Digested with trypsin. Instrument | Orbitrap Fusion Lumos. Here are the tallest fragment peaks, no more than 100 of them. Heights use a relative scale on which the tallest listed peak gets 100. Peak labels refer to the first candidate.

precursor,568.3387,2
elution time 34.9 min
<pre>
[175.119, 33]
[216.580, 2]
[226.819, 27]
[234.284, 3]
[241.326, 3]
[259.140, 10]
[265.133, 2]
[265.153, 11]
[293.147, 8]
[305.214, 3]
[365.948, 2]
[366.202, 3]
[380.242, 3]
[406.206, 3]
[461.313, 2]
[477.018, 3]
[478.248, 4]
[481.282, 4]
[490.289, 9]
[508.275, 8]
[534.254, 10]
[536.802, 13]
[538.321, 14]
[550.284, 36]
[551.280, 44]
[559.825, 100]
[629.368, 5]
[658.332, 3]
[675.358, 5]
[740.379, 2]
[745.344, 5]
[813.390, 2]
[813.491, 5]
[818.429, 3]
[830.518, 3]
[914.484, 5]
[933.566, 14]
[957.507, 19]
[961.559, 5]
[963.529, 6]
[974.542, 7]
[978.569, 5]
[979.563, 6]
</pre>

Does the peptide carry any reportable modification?
Yes, it is modified: a TMTpro tag on the N-terminus.

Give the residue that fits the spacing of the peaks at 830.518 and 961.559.
The spacing comes out at 131.041. That corresponds to methionine (M), residue mass 131.040.

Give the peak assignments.
y1 +R at 175.119, y6 at 675.358, b1 +[TMTpro]-R at 461.313, b4++ +NAL at 380.242, b5 +A at 830.518, b6 +M at 961.559, b6++ at 481.282, y6-NH3 at 658.332, b3-NH3 at 629.368, b5-NH3 at 813.491, a6 at 933.566, precursor-NH3++ at 559.825, intact tag at 305.214

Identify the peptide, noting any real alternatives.
[TMTpro]-RNALAMR
Match probability: 95%
Not ruled out: none

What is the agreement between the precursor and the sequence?
Referenced to the computed m/z of 568.3381, the error is +1.1 ppm.

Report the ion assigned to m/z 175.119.
m/z 175.119 is identified as y1, representing the last residue (R), charge 1+.

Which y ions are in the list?
y1 and y6.

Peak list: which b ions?
b1, b4, b5 and b6.